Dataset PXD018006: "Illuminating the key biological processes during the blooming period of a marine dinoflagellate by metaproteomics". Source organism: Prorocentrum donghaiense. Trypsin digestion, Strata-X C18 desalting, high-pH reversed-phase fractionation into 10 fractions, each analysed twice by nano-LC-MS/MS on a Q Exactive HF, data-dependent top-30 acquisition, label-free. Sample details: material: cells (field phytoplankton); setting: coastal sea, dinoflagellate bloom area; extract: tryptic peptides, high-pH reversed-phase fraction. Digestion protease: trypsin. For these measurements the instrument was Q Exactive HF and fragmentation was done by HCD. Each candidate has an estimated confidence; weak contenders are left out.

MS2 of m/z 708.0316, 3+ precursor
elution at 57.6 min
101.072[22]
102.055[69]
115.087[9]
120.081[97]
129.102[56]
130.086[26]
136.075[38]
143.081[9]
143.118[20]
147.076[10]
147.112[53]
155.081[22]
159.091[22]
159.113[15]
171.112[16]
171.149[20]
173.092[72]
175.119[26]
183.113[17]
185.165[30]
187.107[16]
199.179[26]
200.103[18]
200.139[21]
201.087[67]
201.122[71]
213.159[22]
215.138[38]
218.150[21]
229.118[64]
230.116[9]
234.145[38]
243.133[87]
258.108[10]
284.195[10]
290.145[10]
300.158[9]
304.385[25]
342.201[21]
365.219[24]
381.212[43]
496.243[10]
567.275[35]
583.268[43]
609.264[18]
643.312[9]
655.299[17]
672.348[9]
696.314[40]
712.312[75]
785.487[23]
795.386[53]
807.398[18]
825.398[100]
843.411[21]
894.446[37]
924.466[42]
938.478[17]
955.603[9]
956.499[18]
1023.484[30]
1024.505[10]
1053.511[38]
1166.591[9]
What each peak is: 147.11 (y1 +K), 234.15 (y2 +S), 381.21 (y3 +F), 496.24 (y4 +D), 583.27 (y5 +S), 712.31 (y6 +E), 825.40 (y7 +I), 924.47 (y8 +V), 1053.51 (y9 +E), 1166.59 (y10 +L), 201.09 (b2 +AE), 258.11 (b3 +G), 843.41 (b10), 956.50 (b11 +L), 129.10 (y1-H2O), 130.09 (y1-NH3), 655.30 (b8-H2O), 173.09 (a2), 230.12 (a3), 143.12 (IG-CO internal), 171.11 (IG internal), 183.11 (SI-H2O internal), 185.17 (VI-CO internal), 201.12 (SI internal), 213.16 (VI internal), 215.14 (LE-CO internal), 229.12 (EV internal), 243.13 (LE internal), 284.20 (IIG internal), 342.20 (LEV internal), 102.06 (immonium E), 120.08 (immonium F)
Interpretation: AEGAGSSIIGLLEVIESDFSK [99%]
Mods: none
Calculated monoisotopic mass: 2121.0841 Da
Matched intensity: 66%
Cleavages seen: 13 of 20
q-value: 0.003
Protein match: Uncharacterized protein (PCOR1329_LOCUS39573, A0ABN9TJQ6)
Position in protein: 542-562
Termini: one end was not made by the enzyme